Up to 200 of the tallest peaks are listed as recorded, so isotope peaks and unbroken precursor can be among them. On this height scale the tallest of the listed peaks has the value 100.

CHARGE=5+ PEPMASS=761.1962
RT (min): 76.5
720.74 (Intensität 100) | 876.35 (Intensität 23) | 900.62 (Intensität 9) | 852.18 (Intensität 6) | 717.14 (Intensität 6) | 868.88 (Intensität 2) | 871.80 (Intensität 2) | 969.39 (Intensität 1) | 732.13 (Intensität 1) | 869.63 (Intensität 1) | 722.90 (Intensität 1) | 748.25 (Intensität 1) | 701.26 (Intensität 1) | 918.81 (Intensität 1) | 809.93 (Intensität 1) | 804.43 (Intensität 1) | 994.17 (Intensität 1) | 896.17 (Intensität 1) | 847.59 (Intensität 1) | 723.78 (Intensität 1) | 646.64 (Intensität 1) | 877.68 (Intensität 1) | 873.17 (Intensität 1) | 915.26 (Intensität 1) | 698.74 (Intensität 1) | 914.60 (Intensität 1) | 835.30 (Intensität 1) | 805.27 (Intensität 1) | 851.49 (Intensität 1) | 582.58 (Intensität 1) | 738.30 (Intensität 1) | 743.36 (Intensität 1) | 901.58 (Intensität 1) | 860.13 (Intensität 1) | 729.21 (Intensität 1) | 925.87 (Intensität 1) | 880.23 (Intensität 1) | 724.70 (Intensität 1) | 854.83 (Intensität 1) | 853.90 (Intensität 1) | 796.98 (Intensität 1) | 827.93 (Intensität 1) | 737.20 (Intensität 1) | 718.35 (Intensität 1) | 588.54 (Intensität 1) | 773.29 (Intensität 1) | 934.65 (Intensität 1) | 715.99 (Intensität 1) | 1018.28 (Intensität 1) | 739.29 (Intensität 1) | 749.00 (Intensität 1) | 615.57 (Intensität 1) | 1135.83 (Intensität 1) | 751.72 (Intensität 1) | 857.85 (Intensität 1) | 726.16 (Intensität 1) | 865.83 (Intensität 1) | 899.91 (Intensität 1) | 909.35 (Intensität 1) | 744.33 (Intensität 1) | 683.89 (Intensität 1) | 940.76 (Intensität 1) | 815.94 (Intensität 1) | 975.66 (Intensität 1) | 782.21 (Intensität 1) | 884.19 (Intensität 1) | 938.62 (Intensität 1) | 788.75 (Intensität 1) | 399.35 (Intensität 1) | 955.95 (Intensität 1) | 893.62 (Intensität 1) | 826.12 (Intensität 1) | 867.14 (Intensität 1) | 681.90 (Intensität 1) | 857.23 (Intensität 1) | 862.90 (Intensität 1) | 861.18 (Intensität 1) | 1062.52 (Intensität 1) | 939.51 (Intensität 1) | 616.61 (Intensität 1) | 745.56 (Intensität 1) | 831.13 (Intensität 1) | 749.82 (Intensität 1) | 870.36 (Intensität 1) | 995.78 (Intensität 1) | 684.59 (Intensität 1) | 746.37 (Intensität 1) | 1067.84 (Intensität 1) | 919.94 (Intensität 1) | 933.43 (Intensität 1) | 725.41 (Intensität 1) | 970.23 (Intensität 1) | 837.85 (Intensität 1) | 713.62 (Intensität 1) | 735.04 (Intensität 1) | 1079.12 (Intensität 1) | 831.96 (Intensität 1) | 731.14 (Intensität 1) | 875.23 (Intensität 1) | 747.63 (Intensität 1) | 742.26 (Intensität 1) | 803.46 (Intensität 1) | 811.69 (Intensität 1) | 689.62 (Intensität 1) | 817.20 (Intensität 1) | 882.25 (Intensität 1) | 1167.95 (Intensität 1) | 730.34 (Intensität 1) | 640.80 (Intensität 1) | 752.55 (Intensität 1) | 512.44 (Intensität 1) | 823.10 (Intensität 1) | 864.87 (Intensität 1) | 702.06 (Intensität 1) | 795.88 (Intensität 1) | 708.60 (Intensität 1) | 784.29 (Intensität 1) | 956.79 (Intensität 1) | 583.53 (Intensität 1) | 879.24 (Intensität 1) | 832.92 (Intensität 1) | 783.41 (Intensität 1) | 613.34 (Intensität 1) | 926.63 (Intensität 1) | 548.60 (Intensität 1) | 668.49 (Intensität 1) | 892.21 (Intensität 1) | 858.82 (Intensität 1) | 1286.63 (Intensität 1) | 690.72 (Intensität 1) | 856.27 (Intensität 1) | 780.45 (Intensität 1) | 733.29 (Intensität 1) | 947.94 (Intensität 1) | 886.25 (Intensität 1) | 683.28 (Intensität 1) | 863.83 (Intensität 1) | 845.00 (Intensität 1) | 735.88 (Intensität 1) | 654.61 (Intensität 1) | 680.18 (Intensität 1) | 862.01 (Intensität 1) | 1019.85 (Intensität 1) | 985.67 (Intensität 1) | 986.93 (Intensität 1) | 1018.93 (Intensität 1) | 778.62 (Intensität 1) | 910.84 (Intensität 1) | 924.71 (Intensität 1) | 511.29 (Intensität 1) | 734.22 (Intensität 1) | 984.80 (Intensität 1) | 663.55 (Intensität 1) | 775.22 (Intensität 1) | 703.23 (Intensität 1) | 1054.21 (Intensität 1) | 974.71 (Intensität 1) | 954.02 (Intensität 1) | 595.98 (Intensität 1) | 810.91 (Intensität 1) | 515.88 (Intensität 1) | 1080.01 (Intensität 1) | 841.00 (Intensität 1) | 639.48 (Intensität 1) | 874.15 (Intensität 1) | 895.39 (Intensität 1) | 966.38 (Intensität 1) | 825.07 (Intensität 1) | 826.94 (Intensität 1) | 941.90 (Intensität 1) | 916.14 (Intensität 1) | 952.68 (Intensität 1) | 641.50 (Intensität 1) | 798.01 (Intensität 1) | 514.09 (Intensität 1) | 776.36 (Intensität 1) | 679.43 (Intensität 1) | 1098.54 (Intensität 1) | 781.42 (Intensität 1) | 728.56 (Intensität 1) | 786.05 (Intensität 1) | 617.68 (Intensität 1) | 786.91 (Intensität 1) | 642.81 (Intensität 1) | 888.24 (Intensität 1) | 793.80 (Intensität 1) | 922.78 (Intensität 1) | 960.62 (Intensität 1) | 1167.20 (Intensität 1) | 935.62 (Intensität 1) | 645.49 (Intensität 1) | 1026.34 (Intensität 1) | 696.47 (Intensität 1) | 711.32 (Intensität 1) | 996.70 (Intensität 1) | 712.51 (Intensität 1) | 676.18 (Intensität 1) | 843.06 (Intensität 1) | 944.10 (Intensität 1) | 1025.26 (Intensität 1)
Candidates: {"FGPPPAPSLHTEYGDLSVTVELVDDVKDAIQHINK": "60%"}
What each peak is:
m/z 900.62: y24^3

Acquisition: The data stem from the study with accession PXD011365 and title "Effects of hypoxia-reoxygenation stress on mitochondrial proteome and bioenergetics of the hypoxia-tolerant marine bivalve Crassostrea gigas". In terms of species, the sample is from Magallana gigas. The proteins had been digested by trypsin. Frag. method: CID. The fragment scans are low resolution (about ±0.5 m/z).